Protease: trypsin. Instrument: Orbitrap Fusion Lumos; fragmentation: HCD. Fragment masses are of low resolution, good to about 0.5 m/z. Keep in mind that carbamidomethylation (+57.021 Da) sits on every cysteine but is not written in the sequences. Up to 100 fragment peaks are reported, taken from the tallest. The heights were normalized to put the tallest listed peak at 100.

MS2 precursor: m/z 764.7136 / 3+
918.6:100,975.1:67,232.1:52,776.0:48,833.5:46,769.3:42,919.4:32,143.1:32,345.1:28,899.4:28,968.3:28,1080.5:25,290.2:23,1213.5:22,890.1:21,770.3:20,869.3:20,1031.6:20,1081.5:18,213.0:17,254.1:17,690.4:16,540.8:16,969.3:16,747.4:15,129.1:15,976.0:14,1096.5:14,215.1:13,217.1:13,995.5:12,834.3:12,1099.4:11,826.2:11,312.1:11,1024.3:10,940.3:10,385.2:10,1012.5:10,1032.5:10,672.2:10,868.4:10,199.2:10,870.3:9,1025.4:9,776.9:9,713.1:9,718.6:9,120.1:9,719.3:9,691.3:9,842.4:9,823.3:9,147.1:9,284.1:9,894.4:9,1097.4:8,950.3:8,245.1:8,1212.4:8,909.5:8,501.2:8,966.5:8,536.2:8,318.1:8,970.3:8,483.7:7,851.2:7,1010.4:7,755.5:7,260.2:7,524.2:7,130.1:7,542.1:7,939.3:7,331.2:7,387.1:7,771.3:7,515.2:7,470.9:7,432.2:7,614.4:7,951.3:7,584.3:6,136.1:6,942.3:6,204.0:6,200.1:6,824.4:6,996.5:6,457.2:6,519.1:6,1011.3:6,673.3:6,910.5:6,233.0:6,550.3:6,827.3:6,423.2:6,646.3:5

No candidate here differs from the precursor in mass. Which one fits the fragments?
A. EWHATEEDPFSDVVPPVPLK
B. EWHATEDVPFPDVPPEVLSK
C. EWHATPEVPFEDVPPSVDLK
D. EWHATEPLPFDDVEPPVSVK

B
Count of matched b and y ions: 8 for A, 14 for B, 12 for C and 12 for D.

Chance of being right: 0.99
Peak assignments:
* 769.3 = y7
* 968.3 = b8
* 1080.5 = y10
* 770.3 = y7 iso1
* 869.3 = b7
* 1081.5 = y10 iso1
* 540.8 = y10^2+
* 969.3 = b8 iso1
* 129.1 = y1-18
* 217.1 = y2-17
* 940.3 = a8
* 385.2 = y7^2+
* 672.2 = y6
* 868.4 = y8
* 870.3 = b7 iso1
* 120.1 = imm. F
* 147.1 = y1
* 950.3 = b8-18
* 1212.4 = b10
* 966.5 = y9-17
* 524.2 = b4
* 614.4 = y11^2+